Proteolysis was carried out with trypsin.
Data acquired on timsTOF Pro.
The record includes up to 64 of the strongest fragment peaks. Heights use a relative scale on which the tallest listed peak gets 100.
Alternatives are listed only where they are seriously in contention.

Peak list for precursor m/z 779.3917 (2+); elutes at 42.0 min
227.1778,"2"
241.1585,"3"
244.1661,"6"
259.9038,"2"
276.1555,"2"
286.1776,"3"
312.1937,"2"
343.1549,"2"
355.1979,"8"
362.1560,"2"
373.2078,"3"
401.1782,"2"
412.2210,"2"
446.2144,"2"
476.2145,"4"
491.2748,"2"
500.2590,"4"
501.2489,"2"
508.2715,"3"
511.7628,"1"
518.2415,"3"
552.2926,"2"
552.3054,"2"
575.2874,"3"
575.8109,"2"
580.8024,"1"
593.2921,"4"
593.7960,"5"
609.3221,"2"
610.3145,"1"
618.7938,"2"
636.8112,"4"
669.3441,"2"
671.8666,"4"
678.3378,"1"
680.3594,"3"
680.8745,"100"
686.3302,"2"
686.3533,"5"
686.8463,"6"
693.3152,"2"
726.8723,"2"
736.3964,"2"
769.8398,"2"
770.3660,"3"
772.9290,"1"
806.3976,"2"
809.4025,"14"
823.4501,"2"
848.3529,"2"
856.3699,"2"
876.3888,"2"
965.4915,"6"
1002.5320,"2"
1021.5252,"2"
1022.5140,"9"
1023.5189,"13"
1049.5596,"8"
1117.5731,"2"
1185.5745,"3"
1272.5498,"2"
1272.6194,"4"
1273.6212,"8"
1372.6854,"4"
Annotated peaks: 276.1555 [y2] | 552.3054 [y4] | 609.3221 [y5] | 680.3594 [y6] | 809.4025 [y7] | 965.4915 [y9] | 1022.5140 [y10] | 511.7628 [y10^2] | 1185.5745 [y11] | 1272.6194 [y12] | 636.8112 [y12^2] | 686.3533 [y13^2] | 286.1776 [b3] | 373.2078 [b4] | 593.2921 [b6] | 726.8723 [y14-H2O^2] | 355.1979 [b4-H2O] | 575.2874 [b6-H2O]
ID: SVVSYGGVQ[+0.9840]AGYLEK
Confidence: 0.99
PTMs: deamidation on Q9; Formula: C70H108N16O24; Monoisotopic mass: 1556.7722 Da; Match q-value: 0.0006; Measured neutral mass: 1556.769 Da